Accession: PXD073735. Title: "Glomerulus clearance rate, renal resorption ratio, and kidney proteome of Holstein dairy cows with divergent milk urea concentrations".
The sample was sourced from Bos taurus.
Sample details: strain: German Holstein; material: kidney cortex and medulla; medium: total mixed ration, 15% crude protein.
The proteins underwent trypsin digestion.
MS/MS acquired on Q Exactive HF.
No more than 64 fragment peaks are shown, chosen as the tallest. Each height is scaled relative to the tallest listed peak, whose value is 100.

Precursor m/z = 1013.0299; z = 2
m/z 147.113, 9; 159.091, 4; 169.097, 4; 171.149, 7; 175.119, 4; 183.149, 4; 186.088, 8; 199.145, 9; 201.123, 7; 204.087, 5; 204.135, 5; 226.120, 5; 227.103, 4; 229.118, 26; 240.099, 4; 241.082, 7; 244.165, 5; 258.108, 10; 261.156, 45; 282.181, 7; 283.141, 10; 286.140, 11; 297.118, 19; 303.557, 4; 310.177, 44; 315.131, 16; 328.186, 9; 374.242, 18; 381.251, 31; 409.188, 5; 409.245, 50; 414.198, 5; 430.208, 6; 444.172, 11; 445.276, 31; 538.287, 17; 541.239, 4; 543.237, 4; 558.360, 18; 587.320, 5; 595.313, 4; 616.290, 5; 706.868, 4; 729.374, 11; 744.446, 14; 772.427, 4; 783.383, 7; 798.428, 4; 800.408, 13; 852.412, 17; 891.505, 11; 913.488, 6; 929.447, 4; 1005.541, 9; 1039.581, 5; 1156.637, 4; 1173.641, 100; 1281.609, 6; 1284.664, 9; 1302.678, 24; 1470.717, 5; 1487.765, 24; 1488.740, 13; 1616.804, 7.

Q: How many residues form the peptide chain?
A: It contains 19 residues.

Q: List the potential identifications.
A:
1. (-17.03)-QVVVEGQEPANFWLALGGK (high)

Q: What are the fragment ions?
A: y1 147.113 | y2 204.135 | y3 261.156 | y4 374.242 | y5 445.276 | y6 558.360 | y7 744.446 | y8 891.505 | y9 1005.541 | y11 1173.641 | y11++ 587.320 | y12 1302.678 | y14 1487.765 | y15 1616.804 | b3 310.177 | b4 409.245 | b5 538.287 | b6 595.313 | b8 852.412 | b12 1281.609 | y12-H2O 1284.664 | y13-H2O++ 706.868 | y14-NH3 1470.717 | a3 282.181 | a4 381.251 | internal PA 169.097 | internal VV-CO 171.149 | internal GQ 186.088 | internal VV 199.145 | internal VE-CO 201.123 | internal EP 227.103 | internal VE 229.118 | internal QE-H2O 240.099 | internal QE 258.108 | internal PAN 283.141 | internal VEG 286.140 | internal EGQ-H2O 297.118 | internal EGQ 315.131 | internal VVE 328.186 | internal VEGQ 414.198 | internal PANF 430.208 | internal EGQE 444.172 | internal PANFW 616.290 | internal PANFWL 729.374 | Imm-W 159.091

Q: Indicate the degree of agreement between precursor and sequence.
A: A theoretical m/z of 1013.0256 puts the error at +4.2 ppm.

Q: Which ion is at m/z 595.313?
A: m/z 595.313: b6, the first 6 residues (QVVVEG), charge 1+.

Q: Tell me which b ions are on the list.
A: b3, b4, b5, b6, b8 and b12.